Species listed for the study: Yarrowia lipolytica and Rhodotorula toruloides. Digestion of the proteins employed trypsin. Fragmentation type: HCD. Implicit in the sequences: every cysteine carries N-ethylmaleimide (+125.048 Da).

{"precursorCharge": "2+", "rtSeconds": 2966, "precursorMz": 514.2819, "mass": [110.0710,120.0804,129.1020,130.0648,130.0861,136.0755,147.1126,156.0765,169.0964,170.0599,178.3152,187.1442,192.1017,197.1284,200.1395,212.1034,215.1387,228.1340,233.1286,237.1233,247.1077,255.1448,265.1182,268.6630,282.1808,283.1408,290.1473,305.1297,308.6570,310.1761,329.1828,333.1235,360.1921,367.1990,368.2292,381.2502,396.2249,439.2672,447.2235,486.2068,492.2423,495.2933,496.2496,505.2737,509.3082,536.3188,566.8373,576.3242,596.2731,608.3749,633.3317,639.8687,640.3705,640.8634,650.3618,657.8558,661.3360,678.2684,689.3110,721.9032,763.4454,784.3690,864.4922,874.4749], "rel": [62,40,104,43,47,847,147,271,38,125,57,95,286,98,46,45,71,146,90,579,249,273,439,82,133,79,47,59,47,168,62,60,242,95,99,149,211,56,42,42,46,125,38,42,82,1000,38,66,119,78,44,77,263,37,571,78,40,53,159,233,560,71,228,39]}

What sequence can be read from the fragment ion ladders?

Precursor: m/z 514.2819; charge: 2+; neutral mass: 1026.549 Da.

y-ion ladder, read starting at the C-terminus, from H2O plus a proton (19.018):
y1 156.0765: +137.0587 = H
y2 255.1448: +99.0683 = V
y3 368.2292: +113.0844 = L/I
y4 439.2672: +71.0380 = A
y5 536.3188: +97.0516 = P
y6 650.3618: +114.0430 = N
y7 763.4454: +113.0836 = L/I
y8 864.4922: +101.0468 = T
How far from the last y ion to MH+? 163.06 = Y

For the b series, read from the N-terminus and start from a proton (1.007):
b2 265.1182: +264.1109 = a gap, perhaps T + Y
b4 492.2423: +227.1241 = a gap, perhaps A + R, or L/I + N, or Q + V

Peptide matched to the spectrum: YTINPAIVH, computed mass 1026.550 Da. The mass differences alone cannot distinguish L from I.

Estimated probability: 99%
Peak assignments: [(536.3188, "y5"), (136.0755, "imm Y"), (237.1233, "a2"), (650.3618, "y6"), (763.4454, "y7"), (265.1182, "b2"), (255.1448, "y2"), (156.0765, "y1"), (247.1077, "b2-18"), (360.1921, "b3-18"), (864.4922, "y8"), (396.2249, "int INPA"), (381.2502, "int PAIV"), (228.1340, "int IN"), (282.1808, "int PAI"), (368.2292, "y3"), (197.1284, "int TI-18"), (187.1442, "int TI-28"), (268.6630, "y5^2+"), (283.1408, "int NPA"), (215.1387, "int TI"), (110.0710, "imm H"), (329.1828, "int TIN"), (439.2672, "y4"), (492.2423, "b4"), (200.1395, "int IN-28"), (212.1034, "int NP"), (633.3317, "y6-17"), (505.2737, "precursor-18^2+"), (169.0964, "int PA")]